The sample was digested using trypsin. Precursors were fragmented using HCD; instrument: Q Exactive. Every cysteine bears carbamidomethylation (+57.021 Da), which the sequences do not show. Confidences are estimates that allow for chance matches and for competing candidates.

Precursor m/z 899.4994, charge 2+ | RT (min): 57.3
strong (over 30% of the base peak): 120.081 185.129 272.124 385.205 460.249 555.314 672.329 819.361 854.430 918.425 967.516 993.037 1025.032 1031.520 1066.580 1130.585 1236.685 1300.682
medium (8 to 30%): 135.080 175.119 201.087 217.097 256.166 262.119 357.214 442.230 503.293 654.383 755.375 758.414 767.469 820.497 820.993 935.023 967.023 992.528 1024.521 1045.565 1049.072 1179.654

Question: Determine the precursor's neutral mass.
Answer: 1796.984 Da = 2 × (m/z − 1.00728).

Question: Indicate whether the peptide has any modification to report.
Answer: Yes. What should be reported: oxidation on M11.

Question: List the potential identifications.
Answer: IAAELGLVLVM[Oxidation]PDTSPR
Confidence: 90%
Alternatives: none found

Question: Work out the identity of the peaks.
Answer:
ion	m/z
y1	175.119
b2	185.129
internal AE	201.087
b3	256.166
internal AAE	272.124
a4	357.214
b4	385.205
y4	460.249
b6	555.314
y6	672.329
b8	767.469
y7	819.361
y8-CH4SO	854.430
y8	918.425
y9-CH4SO	967.516
y9	1031.520
y10-CH4SO	1066.580
y10	1130.585
y12-CH4SO	1236.685
y12	1300.682

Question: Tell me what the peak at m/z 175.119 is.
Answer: m/z 175.119 = y1; the last residue (R), charge 1+.